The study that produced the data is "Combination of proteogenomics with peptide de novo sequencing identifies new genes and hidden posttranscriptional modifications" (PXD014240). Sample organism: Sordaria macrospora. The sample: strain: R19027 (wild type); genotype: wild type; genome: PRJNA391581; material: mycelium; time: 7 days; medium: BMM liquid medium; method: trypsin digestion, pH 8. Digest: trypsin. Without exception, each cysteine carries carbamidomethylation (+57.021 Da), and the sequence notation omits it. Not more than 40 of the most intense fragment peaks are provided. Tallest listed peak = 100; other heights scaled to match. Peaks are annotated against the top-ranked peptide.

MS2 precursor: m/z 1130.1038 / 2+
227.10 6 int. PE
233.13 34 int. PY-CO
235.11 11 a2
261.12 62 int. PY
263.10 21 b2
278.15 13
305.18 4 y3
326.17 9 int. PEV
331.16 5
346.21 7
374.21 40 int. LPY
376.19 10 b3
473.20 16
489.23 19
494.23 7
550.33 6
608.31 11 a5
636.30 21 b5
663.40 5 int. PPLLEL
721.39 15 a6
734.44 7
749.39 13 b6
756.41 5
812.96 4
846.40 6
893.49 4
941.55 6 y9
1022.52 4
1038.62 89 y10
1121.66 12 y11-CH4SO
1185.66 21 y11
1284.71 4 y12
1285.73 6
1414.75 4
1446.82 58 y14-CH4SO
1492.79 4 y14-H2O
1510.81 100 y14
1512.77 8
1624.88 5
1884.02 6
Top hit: DFLPYLPEVM[Oxidation]PPLLELASAK
How sure: 99%
Elemental formula: C107H167N21O30S | Intensity explained: 81% | Protein match: Importin N-terminal domain-containing protein (SMACR_03526, A0A8S9A677) | Protein positions: 620-639 | Taxon: Sordaria macrospora | Neutral mass: 2258.193 Da | Residues the ladder does not order: D1-F2, P4-Y5, P7-E8, P12-A17, S18-K20